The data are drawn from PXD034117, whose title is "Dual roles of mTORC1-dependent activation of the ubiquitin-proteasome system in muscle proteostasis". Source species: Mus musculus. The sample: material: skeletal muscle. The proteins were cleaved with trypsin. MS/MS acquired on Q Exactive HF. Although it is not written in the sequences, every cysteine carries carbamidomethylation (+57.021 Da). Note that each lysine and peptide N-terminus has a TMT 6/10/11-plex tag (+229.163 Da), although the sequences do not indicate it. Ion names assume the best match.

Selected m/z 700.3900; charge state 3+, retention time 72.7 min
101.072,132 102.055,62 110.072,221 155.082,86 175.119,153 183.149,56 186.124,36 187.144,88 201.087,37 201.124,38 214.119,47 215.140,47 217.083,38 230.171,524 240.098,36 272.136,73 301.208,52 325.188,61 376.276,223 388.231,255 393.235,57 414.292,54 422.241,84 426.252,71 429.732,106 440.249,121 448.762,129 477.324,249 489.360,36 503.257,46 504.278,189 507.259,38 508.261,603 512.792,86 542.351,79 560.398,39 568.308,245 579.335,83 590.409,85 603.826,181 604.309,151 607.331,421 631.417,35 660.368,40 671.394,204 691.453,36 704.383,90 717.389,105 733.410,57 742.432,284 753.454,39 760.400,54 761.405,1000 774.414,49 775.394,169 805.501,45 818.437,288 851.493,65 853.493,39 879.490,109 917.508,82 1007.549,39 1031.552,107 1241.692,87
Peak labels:
y1 +R 175.119
y3 +VN 388.231
y4 +D 503.257
y5 +T 604.309
y6 +I 717.389
y7 +T 818.437
y8 +V 917.508
y9 +N 1031.552
y11 +PL 1241.692
b1 +Y 393.235
b2 +D 508.261
b3 +V 607.331
b4 +P 704.383
b5 +G 761.405
y2-17 272.136
a3 579.335
a5 733.410
int(PG) 155.082
int(NV-28) 186.124
int(TI-28) 187.144
int(VT) 201.124
int(NV) 214.119
int(TI) 215.140
int(TD) 217.083
int(PLN) 325.188
int(PPLN) 422.241
cleaved tag 230.171
Matches:
1. YDVPGPPLNVTITDVNR	fairly high, 90%
Modifications: only the fixed ones | Formula: C91[13C]4H152N23[15N]O29 | Cleavages seen: 14 of 16 | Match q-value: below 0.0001 | Source protein: Titin (Ttn, A2ASS6) | Protein positions: 14977-14993 | Taxon: Mus musculus | Order not shown by the fragments: P7-L8, V15-N16